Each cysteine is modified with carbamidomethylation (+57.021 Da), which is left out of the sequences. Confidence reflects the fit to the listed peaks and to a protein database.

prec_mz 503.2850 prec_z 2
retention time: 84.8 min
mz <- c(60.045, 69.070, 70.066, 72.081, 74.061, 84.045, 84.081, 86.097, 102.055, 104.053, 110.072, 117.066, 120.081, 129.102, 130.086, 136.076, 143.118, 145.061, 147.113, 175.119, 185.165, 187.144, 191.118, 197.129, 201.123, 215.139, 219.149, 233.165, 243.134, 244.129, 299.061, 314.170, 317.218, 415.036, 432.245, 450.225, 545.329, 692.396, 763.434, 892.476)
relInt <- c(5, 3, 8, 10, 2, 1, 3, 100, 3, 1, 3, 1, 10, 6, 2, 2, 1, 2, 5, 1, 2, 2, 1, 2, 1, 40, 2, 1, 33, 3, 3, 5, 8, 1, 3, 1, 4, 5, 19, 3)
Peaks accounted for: y1 +K 147.113, y3 +GL 317.218, y4 +D 432.245, y5 +L 545.329, y6 +F 692.396, y7 +A 763.434, y8 +E 892.476, b2 +IE 243.134, b3 +A 314.170, y1-H2O 129.102, y1-NH3 130.086, a2 215.139, E-H2O immonium 84.045, K-NH3 immonium 84.081, L/I immonium 86.097, E immonium 102.055, F immonium 120.081
Peptide call: IEAFLDGLK
Confidence in the match: secure
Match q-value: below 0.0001; Protein's organism: Cryptococcus neoformans; Precursor neutral mass: 1004.555 Da; Stretches of unproven order: G7-L8

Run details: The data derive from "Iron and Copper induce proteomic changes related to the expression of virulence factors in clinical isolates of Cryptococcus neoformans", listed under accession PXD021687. Species: Cryptococcus neoformans VNI. The sample: strain: clinical isolate 2807 (VNI); material: cytoplasmic protein extract of yeast cells; medium: minimal medium. The peptides result from digestion with trypsin. The experiment used Q Exactive HF as its mass spectrometer.